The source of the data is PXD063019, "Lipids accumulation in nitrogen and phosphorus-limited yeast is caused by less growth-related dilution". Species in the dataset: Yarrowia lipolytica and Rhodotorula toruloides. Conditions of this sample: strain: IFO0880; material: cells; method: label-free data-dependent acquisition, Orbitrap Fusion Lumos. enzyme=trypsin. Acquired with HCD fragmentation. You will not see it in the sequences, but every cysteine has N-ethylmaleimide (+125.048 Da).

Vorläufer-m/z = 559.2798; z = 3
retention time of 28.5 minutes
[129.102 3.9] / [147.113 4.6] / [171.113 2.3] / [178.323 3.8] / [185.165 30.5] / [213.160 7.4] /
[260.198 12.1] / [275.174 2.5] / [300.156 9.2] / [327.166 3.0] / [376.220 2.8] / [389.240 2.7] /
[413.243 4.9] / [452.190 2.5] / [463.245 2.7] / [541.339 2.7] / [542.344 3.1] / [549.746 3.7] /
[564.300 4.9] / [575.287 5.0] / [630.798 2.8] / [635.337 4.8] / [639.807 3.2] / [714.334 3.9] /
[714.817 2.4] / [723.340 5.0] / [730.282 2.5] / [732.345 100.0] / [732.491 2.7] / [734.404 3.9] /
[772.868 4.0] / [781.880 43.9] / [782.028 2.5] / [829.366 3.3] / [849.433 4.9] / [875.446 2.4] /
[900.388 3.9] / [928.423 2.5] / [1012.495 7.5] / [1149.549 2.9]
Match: IVGQEHYDVATSTQK, probability 0.99
Formula: C72H114N20O26
Residues the ladder does not order: G3-Q4
Fragment annotation:
147.11	y(1)
275.17	y(2)
376.22	y(3)
463.25	y(4)
564.30	y(5)
635.34	y(6)
734.40	y(7)
849.43	y(8)
1012.50	y(9)
1149.55	y(10)
575.29	y(10)++
639.81	y(11)++
732.35	y(13)++
781.88	y(14)++
213.16	b(2)
129.10	y(1)-H2O
630.80	y(11)-H2O++
723.34	y(13)-H2O++
772.87	y(14)-H2O++
185.17	a(2)
171.11	int VA
452.19	int GQEH